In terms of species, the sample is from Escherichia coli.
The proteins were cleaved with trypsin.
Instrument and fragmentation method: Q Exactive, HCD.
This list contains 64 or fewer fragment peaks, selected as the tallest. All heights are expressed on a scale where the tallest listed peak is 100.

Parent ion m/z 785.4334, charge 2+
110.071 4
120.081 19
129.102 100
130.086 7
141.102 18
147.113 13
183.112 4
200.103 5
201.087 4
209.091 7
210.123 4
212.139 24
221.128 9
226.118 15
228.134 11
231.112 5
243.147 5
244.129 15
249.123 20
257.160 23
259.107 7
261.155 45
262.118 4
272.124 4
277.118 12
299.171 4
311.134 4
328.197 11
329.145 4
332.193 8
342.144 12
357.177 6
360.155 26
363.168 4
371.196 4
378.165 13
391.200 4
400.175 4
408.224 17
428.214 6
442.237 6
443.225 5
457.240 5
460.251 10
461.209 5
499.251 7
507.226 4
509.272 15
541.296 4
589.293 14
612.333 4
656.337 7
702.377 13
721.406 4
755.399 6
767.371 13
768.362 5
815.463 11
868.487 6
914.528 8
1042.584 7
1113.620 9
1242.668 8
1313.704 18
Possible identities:
- [Carbamidomethyl]-AKAEAQVIIEQANK - 0.90
PTMs: carbamidomethylation on the N-terminus
Chemical formula: C67H116N20O23
Error: +0.0 ppm
Explained intensity: 55%
Bonds covered: 13 of 13
Species: Escherichia coli
Order not fixed by the main ion series: none
Marked peaks: 129.10: y1-18; 130.09: y1-17; 147.11: y1; 243.15: y2-18; 244.13: y2-17; 257.16: b2; 261.16: y2; 272.12: int AEA; 299.17: int AQV; 311.13: int EAQ-18; 328.20: b3; 329.15: int EAQ; 332.19: y3; 428.21: int EAQV; 442.24: y4-18; 443.23: y4-17; 457.24: b4; 460.25: y4; 589.29: y5; 656.34: b6; 702.38: y6; 721.41: y13^2; 755.40: b7; 815.46: y7; 868.49: b8; 914.53: y8; 1042.58: y9; 1113.62: y10; 1242.67: y11; 1313.70: y12